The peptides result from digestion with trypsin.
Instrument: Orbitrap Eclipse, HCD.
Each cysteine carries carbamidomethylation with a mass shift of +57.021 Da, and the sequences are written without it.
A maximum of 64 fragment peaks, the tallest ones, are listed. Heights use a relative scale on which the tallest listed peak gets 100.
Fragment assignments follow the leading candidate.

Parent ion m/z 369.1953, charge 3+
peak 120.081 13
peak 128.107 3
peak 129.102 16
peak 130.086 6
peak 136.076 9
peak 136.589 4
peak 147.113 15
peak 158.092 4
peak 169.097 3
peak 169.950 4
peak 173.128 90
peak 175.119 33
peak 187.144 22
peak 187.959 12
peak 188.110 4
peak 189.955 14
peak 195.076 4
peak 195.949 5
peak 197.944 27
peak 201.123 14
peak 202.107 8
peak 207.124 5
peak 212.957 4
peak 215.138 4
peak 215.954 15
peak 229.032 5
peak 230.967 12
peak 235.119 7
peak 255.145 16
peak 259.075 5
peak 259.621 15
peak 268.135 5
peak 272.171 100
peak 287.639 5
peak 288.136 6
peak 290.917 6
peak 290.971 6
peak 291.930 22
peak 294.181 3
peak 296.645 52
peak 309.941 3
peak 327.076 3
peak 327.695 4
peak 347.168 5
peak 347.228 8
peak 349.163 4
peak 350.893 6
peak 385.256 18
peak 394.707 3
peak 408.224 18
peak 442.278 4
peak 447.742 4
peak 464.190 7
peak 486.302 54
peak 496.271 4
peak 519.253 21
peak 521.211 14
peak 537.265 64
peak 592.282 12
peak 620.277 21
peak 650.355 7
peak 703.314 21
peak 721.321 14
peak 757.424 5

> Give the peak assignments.
y1 +R (175.119); y2 +P (272.171); y2^2 (136.589); y3 +I (385.256); y4 +T (486.302); y7 +DGV (757.424); y8^2 +H (447.742); y9^2 +P (496.271); b4 (349.163); b5 +D (464.190); b6 +G (521.211); b7 +V (620.277); b8 +T (721.321); y1-17 (158.092); y2-17 (255.145); b8-18 (703.314); a7 (592.282)

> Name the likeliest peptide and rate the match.
GGPHDGVTIPR
Estimated confidence: 99%

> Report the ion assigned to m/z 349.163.
Ion: b4. m/z: 349.163. Corresponds to the first 4 residues (GGPH), charge 1+.

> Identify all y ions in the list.
y1, y2, y3, y4, y7, y8 and y9.

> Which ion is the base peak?
m/z 272.171 is assigned as y2, that is, the last 2 residues (PR), charge 1+.

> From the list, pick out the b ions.
b4, b5, b6, b7 and b8.